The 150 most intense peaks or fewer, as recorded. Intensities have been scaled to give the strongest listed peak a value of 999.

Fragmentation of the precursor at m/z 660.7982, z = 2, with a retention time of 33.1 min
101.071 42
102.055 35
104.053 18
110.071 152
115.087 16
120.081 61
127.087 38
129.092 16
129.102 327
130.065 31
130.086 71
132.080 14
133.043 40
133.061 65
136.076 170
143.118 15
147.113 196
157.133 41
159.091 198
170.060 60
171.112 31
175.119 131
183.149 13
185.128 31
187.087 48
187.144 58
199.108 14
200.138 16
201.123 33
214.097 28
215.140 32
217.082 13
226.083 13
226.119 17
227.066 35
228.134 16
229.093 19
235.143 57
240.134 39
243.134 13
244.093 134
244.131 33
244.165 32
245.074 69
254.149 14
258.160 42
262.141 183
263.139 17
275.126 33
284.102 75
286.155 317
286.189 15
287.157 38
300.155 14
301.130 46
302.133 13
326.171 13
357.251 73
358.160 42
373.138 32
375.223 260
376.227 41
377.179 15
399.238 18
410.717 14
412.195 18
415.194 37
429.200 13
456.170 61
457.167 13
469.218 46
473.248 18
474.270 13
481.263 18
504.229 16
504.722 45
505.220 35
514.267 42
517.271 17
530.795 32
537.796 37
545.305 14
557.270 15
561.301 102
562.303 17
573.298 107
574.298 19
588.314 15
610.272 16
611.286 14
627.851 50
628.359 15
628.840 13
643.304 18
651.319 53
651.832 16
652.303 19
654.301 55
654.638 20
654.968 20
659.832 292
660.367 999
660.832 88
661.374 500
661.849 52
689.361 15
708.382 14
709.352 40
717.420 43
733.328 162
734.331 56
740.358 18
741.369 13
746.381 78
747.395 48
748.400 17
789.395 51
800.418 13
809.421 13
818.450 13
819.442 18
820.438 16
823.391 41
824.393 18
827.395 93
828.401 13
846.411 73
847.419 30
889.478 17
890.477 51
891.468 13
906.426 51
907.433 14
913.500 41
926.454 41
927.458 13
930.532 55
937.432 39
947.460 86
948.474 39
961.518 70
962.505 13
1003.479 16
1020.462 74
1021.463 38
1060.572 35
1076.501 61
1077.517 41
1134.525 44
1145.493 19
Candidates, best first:
1) WNNC[+57.0215]GTAC[+57.0215]PLK (prob. 0.95)
PTMs: carbamidomethylation on C4 and carbamidomethylation on C8 | Elemental formula: C55H85N17O17S2 | Calculated mass: 1319.5751 Da | Error: +5.1 ppm | Explained intensity: 20% | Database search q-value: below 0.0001 | Protein match: TIL domain-containing protein (100122687, A0A7M7M2V7) | Location: 36-46 | Order not shown by the fragments: P9-L10
Assigned peaks:
| m/z | ion |
|---|---|
| 129.10 | y1-18 |
| 130.09 | y1-17 |
| 133.04 | imm(C(cam)) |
| 147.11 | y1 |
| 159.09 | imm(W) |
| 284.10 | b2-17 |
| 286.16 | y5-17^2 |
| 301.13 | b2 |
| 302.13 | b2 M+1 |
| 357.25 | y3 |
| 517.27 | y4 |
| 588.31 | y5 |
| 689.36 | y6 |
| 746.38 | y7 |
| 906.43 | y8 |
| 907.43 | y8 M+1 |
| 1020.46 | y9 |
| 1021.46 | y9 M+1 |
| 1134.53 | y10 |
Likely interfering peptide: DQETIC[+57.0215]PVDSR (2+, m/z 660.30): y1 175.12, b2 244.09, b3 373.14, y3 377.18, y5 573.30, y6 733.33, y7 846.41, y8 947.46, y9 1076.50

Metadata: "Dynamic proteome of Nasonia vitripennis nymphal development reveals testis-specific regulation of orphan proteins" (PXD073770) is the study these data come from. organism=Nasonia vitripennis. Peptides were produced with trypsin as the protease. Measurements were performed with Q Exactive HF as the instrument.